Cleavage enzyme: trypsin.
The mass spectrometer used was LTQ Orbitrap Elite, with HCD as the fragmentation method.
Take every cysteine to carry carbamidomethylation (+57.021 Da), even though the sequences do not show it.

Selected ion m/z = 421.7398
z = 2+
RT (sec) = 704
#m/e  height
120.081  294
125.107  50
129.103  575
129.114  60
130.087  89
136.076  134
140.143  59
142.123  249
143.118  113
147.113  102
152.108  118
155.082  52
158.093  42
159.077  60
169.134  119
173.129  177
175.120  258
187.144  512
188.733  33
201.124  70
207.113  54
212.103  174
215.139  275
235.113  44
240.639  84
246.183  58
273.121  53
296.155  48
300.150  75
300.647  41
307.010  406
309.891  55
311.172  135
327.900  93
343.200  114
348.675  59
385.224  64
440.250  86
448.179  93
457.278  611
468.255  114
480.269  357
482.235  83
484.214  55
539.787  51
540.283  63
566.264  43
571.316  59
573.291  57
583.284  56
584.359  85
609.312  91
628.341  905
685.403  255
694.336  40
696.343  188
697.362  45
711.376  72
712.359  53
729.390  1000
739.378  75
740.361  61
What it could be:
* LTGNPNVK	99%
Modifications: none | Theoretical neutral mass: 841.4658 Da | Bonds covered: 6 of 7 | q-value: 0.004 | Stretches of unproven order: P5-N6
Identified fragments: 129.103 is y1-H2O, 130.087 is y1-NH3, 147.113 is y1, 159.077 is internal-TG, 187.144 is a2, 212.103 is internal-NP, 215.139 is b2, 246.183 is y2, 273.121 is internal-TGN, 311.172 is internal-PNV, 343.200 is y3-NH3, 440.250 is y4-NH3, 457.278 is y4, 571.316 is y5, 628.341 is y6, 711.376 is y7-H2O, 712.359 is y7-NH3, 729.390 is y7